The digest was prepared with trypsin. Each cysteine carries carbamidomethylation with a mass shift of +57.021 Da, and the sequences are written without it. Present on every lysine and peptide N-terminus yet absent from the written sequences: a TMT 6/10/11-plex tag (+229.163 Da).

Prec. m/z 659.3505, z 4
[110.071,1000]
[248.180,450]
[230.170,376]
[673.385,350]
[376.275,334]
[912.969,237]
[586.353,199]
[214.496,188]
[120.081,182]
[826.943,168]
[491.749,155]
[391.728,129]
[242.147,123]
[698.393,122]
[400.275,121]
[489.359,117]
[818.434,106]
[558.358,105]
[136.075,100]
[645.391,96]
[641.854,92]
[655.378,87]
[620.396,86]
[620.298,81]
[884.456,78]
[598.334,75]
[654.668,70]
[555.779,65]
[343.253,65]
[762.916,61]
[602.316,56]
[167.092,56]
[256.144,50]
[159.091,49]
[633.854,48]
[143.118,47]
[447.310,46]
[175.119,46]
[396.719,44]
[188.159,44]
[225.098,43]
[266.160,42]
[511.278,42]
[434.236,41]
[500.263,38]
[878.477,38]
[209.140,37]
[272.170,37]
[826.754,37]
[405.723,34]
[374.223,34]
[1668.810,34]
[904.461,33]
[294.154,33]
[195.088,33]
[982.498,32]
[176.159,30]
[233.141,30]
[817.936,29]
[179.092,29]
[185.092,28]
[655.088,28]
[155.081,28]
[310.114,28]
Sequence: LGWSHGDQEIFTREEMIK (very strong)
Mods: only the fixed ones; Chemical formula: C112[13C]8H186N28[15N]2O34S; Calculated monoisotopic mass: 2633.3678 Da; Precursor error: +1.9 ppm; Backbone bonds with an ion: 14 of 17; Neutral mass: 2633.373 Da; Residues the ladder does not order: F11-R13
Fragment annotation:
[110.071,1000] immonium H
[248.180,450] unassigned
[230.170,376] whole tag
[673.385,350] b4
[376.275,334] y1
[912.969,237] y13++
[586.353,199] b3
[214.496,188] unassigned
[120.081,182] immonium F
[826.943,168] y11++
[491.749,155] b7++
[391.728,129] unassigned
[242.147,123] unassigned
[698.393,122] y9++
[400.275,121] b2
[489.359,117] y2
[818.434,106] y11-NH3++
[558.358,105] a3
[136.075,100] unassigned
[645.391,96] a4
[641.854,92] y8++
[655.378,87] b4-H2O
[620.396,86] y3
[620.298,81] b9++
[884.456,78] y12++
[598.334,75] unassigned
[654.668,70] y14+++
[555.779,65] b8++
[343.253,65] b1
[762.916,61] y10++
[602.316,56] unassigned
[167.092,56] int. HG-CO
[256.144,50] unassigned
[159.091,49] immonium W
[633.854,48] unassigned
[143.118,47] unassigned
[447.310,46] unassigned
[175.119,46] unassigned
[396.719,44] b5-H2O++
[188.159,44] unassigned
[225.098,43] int. SH
[266.160,42] unassigned
[511.278,42] unassigned
[434.236,41] b6++
[500.263,38] unassigned
[878.477,38] y5
[209.140,37] unassigned
[272.170,37] unassigned
[826.754,37] unassigned
[405.723,34] b5++
[374.223,34] unassigned
[1668.810,34] unassigned
[904.461,33] y13-NH3++
[294.154,33] unassigned
[195.088,33] int. HG
[982.498,32] b7
[176.159,30] unassigned
[233.141,30] unassigned
[817.936,29] y11-H2O++
[179.092,29] unassigned
[185.092,28] unassigned
[655.088,28] p-NH3++++
[155.081,28] unassigned
[310.114,28] int. HGD